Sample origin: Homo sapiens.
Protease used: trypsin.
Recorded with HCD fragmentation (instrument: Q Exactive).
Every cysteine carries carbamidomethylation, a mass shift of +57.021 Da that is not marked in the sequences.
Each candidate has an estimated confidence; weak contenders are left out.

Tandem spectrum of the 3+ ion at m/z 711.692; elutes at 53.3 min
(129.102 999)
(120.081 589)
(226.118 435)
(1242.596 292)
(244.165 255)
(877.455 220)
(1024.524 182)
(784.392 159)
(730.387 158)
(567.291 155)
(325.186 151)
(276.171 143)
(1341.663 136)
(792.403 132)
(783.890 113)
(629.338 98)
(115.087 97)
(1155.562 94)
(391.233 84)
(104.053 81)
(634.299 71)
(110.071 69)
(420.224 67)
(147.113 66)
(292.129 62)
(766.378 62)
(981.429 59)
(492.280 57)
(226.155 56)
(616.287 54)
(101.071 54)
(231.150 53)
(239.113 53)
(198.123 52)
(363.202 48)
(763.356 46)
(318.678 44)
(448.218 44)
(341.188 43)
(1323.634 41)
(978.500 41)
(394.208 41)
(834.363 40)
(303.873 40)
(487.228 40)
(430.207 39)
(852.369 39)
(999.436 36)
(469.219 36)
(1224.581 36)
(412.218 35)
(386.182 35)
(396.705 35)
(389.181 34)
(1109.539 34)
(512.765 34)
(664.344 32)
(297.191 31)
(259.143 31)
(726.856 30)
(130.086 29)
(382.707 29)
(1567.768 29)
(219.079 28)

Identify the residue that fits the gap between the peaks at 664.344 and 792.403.
The interval measures 128.059 and matches glutamine (Q), residue mass 128.059.

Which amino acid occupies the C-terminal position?
Lysine, K.

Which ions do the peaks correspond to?
147.11 is y(1), 244.17 is y(2), 391.23 is y(3), 492.28 is y(4), 629.34 is y(5), 730.39 is y(6), 877.46 is y(7), 1024.52 is y(8), 512.77 is y(8)^2, 1155.56 is y(9), 1242.60 is y(10), 1341.66 is y(11), 783.89 is y(13)^2, 276.17 is b(2), 363.20 is b(3), 420.22 is b(4), 567.29 is b(5), 664.34 is b(6), 792.40 is b(7), 396.71 is b(7)^2, 978.50 is b(9), 1109.54 is b(10), 129.10 is y(1)-H2O, 130.09 is y(1)-NH3, 226.16 is y(2)-H2O, 1224.58 is y(10)-H2O, 726.86 is y(12)-NH3^2, 259.14 is b(2)-NH3, 198.12 is internal PQ-CO, 219.08 is internal SM, 226.12 is internal PQ, 239.11 is internal TH, 292.13 is internal SGF, 325.19 is internal PQV, 386.18 is internal FTH, 389.18 is internal SGFP, 412.22 is internal PQVS, 430.21 is internal GFPQ, 487.23 is internal FTHT, 101.07 is immonium Q, 104.05 is immonium M, 110.07 is immonium H, 120.08 is immonium F, 784.39 is y(13)^2 13C

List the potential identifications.
FKSGFPQVSMFFTHTFPK
P(correct): 99%
Other contenders: none

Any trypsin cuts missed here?
Missed sites: 1, after K2.

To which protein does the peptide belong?
Histidine-rich glycoprotein (HRG, P04196), residues 508 to 525.

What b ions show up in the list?
b2, b3, b4, b5, b6, b7, b9 and b10.